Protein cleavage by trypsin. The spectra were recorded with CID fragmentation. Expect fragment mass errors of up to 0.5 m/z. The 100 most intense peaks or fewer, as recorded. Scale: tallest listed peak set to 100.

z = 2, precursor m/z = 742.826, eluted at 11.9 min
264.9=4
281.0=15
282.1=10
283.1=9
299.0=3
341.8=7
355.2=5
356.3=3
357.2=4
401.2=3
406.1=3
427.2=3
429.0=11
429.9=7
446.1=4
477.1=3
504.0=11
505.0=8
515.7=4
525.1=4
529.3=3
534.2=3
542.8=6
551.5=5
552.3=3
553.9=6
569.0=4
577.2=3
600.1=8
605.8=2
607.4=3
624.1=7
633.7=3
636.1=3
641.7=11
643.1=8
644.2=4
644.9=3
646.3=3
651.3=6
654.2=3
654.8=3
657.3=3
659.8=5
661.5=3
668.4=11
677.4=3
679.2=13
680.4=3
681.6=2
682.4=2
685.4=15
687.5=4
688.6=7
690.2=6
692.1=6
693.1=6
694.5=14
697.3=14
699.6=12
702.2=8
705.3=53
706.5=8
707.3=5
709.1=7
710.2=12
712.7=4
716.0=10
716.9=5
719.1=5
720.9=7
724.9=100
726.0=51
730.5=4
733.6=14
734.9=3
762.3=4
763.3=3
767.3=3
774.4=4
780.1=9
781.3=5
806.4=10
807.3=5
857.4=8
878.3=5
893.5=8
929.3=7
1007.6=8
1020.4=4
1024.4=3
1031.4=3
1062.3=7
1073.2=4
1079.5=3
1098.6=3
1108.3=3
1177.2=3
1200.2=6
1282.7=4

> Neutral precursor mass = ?
1483.637 Da; that is (m/z − 1.00728) times 2.

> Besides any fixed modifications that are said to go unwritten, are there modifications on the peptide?
No, there is none to report.

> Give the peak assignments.
y4+ at 406.1; y7+ +PDS at 705.3; y8+ +T at 806.4; y9+ +S at 893.5; y10+ +N at 1007.6; y13++ +SST at 641.7; b7+ at 679.2; b8+ +T at 780.1; b11+ +PDS at 1079.5; b8-H2O+ at 762.3; precursor-H2O++ at 733.6; b7+ M+1 at 680.4; y8+ M+1 at 807.3

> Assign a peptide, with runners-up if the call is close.
1. TTSSTNSTPDSSGSR, probability 0.99

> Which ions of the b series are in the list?
b7, b8 and b11.

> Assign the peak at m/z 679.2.
Assignment for m/z 679.2: b7+, i.e. the first 7 residues (TTSSTNS), charge 1+.